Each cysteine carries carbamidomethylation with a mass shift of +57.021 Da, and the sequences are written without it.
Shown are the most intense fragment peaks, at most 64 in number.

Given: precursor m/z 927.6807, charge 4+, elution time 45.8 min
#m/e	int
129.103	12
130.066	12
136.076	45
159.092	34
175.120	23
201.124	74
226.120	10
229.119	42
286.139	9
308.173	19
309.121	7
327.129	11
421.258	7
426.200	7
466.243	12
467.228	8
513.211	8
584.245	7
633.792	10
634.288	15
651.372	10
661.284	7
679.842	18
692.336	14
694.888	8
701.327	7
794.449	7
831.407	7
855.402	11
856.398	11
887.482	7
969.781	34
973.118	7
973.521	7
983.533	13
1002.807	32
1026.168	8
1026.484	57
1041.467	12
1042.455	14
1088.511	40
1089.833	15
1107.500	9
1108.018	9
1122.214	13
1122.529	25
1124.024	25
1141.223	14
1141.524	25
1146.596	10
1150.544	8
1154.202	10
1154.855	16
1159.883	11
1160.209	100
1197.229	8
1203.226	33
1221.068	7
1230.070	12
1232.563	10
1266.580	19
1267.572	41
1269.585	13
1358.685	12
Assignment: VEGGTWAVYERPNFAGYMYILPQGEYPEYQR plus an aluminium ion in place of three protons (+23.958 Da), site not determined (prob. 40%)
Interpreted peaks: 175.12 (y1 +R) | 466.24 (y3 +YQ) | 692.34 (y5 +PE) | 855.40 (y6 +Y) | 1041.47 (y8 +GE) | 1266.58 (y10 +PQ) | 633.79 (y10++) | 1141.52 (y28+++) | 856.40 (y28++++) | 229.12 (b2 +VE) | 286.14 (b3 +G) | 701.33 (b7) | 426.20 (b5-H2O) | 201.12 (a2) | 136.08 (imm Y) | 159.09 (imm W)

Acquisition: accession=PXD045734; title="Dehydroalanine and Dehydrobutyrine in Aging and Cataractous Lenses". The sample was obtained from Homo sapiens. Sample conditions: material: lens fiber cells; extract: urea-insoluble fraction. Protease: trypsin. Spectra from Q Exactive, fragmentation method HCD.